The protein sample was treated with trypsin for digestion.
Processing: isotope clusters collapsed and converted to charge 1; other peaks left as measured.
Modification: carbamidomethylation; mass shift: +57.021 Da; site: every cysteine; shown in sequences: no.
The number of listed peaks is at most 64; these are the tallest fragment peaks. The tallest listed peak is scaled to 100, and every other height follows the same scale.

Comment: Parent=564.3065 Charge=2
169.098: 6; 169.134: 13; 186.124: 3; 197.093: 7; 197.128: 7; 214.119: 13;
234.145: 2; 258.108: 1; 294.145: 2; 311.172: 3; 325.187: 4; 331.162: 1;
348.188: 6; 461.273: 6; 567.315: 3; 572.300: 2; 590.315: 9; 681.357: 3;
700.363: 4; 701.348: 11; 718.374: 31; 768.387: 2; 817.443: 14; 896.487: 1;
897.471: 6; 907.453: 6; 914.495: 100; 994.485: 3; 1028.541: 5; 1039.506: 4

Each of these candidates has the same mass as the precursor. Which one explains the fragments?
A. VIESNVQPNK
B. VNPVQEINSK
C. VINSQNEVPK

Result: B, VNPVQEINSK. b and y ions with a match: 1 for A, 10 for B and 1 for C.

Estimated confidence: 99%
Peaks accounted for: 169.134 = int PV-CO, 186.124 = a2, 197.093 = b2-NH3, 197.128 = int PV, 214.119 = b2, 234.145 = y2, 258.108 = int QE, 294.145 = b3-NH3, 311.172 = b3, 325.187 = int PVQ, 331.162 = y3-NH3, 348.188 = y3, 461.273 = y4, 567.315 = int PVQEI, 572.300 = y5-H2O, 590.315 = y5, 681.357 = int PVQEIN, 700.363 = y6-H2O, 701.348 = y6-NH3, 718.374 = y6, 817.443 = y7, 896.487 = y8-H2O, 897.471 = y8-NH3, 914.495 = y8, 1028.541 = y9